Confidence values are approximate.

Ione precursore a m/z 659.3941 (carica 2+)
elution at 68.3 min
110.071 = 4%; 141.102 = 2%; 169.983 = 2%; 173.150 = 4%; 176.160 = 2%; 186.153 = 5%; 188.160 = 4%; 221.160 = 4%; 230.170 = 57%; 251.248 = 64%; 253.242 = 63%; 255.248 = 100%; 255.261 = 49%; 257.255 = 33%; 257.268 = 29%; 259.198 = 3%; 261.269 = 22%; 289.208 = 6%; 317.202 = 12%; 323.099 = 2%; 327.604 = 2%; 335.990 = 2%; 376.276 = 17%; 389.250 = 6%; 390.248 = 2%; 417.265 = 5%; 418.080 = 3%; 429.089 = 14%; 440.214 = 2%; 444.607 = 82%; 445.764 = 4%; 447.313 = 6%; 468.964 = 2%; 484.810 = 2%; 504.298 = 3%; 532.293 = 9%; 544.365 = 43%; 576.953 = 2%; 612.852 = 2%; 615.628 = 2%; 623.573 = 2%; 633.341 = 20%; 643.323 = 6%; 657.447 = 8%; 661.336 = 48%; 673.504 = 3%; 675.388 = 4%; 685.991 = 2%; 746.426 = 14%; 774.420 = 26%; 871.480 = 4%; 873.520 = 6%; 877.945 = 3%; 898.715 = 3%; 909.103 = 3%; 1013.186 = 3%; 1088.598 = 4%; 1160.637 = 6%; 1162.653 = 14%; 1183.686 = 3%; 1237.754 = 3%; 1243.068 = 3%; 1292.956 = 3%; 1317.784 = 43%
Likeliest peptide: (+229.16)-SQSELPAK(+229.16)
Chance of being right: 0.99
Mods: a TMT 6/10/11-plex tag on the N-terminus and a TMT 6/10/11-plex tag on K8
Chemical formula: C52[13C]8H102N12[15N]2O18
Theoretical neutral mass: 1316.7706 Da
Share of listed intensity explained: 37%
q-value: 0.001
Neutral mass: 1316.774 Da
Residues the ladder does not order: none
Annotated peaks: 230.170 whole tag, 661.336 b4, 1317.784 precursor, 544.365 y3, 774.420 b5, 633.341 a4, 376.276 y1, 746.426 a5, 317.202 b1, 532.293 b3, 657.447 y4, 873.520 y6, 643.323 b4-H2O, 289.208 a1, 447.313 y2, 417.265 a2, 871.480 b6, 504.298 a3

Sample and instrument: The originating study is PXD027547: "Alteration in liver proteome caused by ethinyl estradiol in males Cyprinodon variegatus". Species of origin: Cyprinodon variegatus. Recorded for this sample: run type: fraction series; material: liver; sex: male; TMT mix: 5 ethinyl estradiol 100 ng/L pools and 5 solvent control (DMSO) pools; time: 7 days exposure. The peptides result from digestion with trypsin. Instrument of acquisition: LTQ Orbitrap Elite.